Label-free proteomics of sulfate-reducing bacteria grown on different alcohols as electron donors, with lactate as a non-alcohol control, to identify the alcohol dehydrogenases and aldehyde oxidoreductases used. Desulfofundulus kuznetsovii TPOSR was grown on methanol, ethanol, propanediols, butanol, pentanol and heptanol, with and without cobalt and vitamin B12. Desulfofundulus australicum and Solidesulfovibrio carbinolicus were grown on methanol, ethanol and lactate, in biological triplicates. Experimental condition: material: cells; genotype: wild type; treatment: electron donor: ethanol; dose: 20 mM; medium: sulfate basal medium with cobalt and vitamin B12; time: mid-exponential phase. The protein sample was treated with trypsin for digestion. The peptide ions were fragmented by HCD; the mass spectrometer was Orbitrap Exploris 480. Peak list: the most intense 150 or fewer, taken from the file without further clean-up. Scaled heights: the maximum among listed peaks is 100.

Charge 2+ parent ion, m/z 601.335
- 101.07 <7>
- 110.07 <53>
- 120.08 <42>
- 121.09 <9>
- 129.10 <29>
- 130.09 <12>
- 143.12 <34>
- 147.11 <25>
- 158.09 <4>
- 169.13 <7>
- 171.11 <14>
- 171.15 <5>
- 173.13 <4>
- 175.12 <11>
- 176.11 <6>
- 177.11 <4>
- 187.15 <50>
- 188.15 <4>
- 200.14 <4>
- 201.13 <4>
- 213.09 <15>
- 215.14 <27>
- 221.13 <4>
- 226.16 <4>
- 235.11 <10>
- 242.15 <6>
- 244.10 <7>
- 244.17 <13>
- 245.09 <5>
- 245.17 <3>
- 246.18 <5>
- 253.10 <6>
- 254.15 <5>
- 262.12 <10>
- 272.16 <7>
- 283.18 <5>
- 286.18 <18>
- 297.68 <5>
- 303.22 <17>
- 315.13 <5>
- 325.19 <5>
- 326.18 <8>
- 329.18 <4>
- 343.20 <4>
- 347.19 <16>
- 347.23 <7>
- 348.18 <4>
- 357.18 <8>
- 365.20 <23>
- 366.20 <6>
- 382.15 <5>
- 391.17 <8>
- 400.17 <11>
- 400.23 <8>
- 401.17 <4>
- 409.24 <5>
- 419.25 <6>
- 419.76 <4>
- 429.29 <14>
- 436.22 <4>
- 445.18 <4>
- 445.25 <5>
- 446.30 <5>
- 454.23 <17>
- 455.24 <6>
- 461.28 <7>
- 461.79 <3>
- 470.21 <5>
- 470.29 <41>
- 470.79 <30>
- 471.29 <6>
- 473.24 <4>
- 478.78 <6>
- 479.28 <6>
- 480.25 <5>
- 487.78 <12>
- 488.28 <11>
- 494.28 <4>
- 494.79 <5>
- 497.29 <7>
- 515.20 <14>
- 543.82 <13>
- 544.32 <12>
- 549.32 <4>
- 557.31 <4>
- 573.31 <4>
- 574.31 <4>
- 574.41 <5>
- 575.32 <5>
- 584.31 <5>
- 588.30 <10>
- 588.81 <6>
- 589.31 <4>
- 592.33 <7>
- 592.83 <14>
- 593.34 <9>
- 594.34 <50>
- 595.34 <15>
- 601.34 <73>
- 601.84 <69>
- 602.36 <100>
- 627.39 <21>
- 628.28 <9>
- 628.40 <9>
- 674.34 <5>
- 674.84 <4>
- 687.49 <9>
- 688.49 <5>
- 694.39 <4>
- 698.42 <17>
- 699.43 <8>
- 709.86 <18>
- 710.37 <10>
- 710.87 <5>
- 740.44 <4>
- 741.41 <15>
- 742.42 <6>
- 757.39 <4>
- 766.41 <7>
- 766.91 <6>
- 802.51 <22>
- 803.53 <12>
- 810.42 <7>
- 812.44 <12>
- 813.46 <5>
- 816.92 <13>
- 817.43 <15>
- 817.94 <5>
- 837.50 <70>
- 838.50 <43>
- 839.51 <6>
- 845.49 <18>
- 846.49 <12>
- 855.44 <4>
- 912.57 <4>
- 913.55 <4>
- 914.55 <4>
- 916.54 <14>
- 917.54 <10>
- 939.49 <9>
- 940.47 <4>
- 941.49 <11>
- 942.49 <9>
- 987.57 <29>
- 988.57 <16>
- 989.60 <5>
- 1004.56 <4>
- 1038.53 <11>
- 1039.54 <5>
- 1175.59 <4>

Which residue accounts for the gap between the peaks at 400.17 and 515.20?
Gap: 115.03 | Match: aspartate (D) | Residue mass: 115.03

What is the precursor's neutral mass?
1200.655 Da [(m/z − 1.00728) × 2].

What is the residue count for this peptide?
10 amino acid residues.

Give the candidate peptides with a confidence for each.
DFHDIKVSLK
Estimated probability: 0.99

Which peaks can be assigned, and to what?
110.07 = imm. H, 120.08 = imm. F, 121.09 = imm. F M+1, 129.10 = y1-H2O, 130.09 = y1-NH3, 147.11 = y1, 235.11 = a2, 245.09 = b2-H2O, 347.23 = y3, 382.15 = b3-H2O, 400.17 = b3, 401.17 = b3 M+1, 446.30 = y4, 461.28 = y8-H2O++, 470.29 = y8++, 470.79 = y8++ M+1, 471.29 = y8++ M+2, 515.20 = b4, 543.82 = y9++, 544.32 = y9++ M+1, 574.41 = y5, 592.33 = precursor-H2O++, 592.83 = precursor-NH3++, 593.34 = precursor-NH3++ M+1, 601.34 = precursor++, 601.84 = precursor++ M+1, 628.28 = b5, 687.49 = y6, 688.49 = y6 M+1, 802.51 = y7, 855.44 = b7, 1038.53 = b9-NH3

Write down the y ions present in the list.
y1, y3, y4, y5, y6, y7, y8 and y9.

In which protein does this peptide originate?
4-hydroxy-3-methylbut-2-en-1-yl diphosphate synthase (flavodoxin) (ispG, A0A4P6HJW6, Solidesulfovibrio carbinolicus), residues 173 to 182.

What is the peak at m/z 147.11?
That's y1 at m/z 147.11, in other words the last residue (K), charge 1+.

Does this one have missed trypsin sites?
1: after K6.